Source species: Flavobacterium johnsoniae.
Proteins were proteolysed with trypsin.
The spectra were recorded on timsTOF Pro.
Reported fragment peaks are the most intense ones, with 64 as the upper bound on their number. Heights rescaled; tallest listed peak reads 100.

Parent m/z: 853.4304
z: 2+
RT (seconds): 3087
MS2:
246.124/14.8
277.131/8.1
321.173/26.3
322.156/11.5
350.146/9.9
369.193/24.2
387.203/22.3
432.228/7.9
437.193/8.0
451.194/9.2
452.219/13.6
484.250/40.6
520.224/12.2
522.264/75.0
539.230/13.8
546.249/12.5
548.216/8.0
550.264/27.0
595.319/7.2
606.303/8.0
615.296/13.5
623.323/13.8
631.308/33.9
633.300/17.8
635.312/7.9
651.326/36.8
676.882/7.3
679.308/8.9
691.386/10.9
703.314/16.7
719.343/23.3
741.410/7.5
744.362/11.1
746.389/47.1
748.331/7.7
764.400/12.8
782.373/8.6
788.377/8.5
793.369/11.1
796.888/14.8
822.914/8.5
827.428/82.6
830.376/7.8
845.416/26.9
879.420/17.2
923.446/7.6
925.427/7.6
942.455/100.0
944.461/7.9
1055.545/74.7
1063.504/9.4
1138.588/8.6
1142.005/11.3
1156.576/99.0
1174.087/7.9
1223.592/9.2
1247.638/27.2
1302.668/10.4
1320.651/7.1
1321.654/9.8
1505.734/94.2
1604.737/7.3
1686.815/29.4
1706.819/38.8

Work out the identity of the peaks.
321.173 (y3), 631.308 (y5), 827.428 (y7), 942.455 (y8), 1055.545 (y9), 1156.576 (y10), 1505.734 (y12), 796.888 (y13^2+), 387.203 (b3), 550.264 (b4), 651.326 (b5), 764.400 (b6), 879.420 (b7), 925.427 (y8-NH3), 1138.588 (y10-H2O), 744.362 (y12-H2O^2+), 788.377 (y13-NH3^2+), 369.193 (b3-H2O), 633.300 (b5-H2O), 746.389 (b6-H2O), 451.194 (int WYT)

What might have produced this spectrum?
1. LSWYTIDPVFYSSK 0.99

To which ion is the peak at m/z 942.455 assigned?
What appears at m/z 942.455 is y8, namely the last 8 residues (DPVFYSSK), charge 1+.